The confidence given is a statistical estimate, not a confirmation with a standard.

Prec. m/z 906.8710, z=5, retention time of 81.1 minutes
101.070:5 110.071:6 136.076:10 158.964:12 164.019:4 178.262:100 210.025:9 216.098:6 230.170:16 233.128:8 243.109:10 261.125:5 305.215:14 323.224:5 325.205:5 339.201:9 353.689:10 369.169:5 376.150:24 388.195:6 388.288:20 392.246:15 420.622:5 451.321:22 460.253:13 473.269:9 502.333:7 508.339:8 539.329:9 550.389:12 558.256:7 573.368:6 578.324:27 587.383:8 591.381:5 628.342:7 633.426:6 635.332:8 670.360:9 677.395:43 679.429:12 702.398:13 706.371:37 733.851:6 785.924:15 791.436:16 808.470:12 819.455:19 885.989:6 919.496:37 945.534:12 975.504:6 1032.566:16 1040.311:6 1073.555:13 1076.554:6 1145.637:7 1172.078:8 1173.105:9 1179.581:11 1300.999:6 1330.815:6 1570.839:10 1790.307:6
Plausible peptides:
- (tmtpro)-SWVNQMESQTGEASK(tmtpro)LPYDVTPEQALSHEEVK(tmtpro) (confidence 99%)
Modified residues: a TMTpro tag on the N-terminus, a TMTpro tag on K15 and a TMTpro tag on K32
Mass error: -0.4 ppm
Explained intensity: 45%
Backbone bonds with an ion: 15 of 31
Protein: Ras GTPase-activating-like protein IQGAP1 (Iqgap1, Q9JKF1)
Residues: 1097-1128
Measured neutral mass: 4529.319 Da
Stretches of unproven order: M6-E7, S8-L16, P17-D19, V20-T21, P22-L26
Marked peaks:
- 677.40: b3
- 919.50: b5
- 578.32: b2
- 376.15: int PYD
- 451.32: y1
- 791.44: b4
- 1032.57: y6
- 785.92: y11(2+)
- 392.25: b1
- 305.22: tag ion
- 1073.56: y16(2+)
- 679.43: y3
- 945.53: y5
- 550.39: y2
- 808.47: y4
- 1179.58: b7
- 136.08: Imm-Y
- 1570.84: y11
- 473.27: y5(2+)
- 573.37: int ASK(tmtpro)-H2O
- 633.43: int SK(tmtpro)L
- 885.99: y13(2+)
- 110.07: Imm-H
- 591.38: int ASK(tmtpro)
- 101.07: Imm-Q

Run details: Sample origin: Mus musculus. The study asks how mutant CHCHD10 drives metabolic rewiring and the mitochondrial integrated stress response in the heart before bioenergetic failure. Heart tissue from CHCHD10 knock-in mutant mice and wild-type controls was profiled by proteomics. Sample details: material: heart. Cleavage enzyme: trypsin. Which instrument and fragmentation? Orbitrap Fusion Lumos and HCD.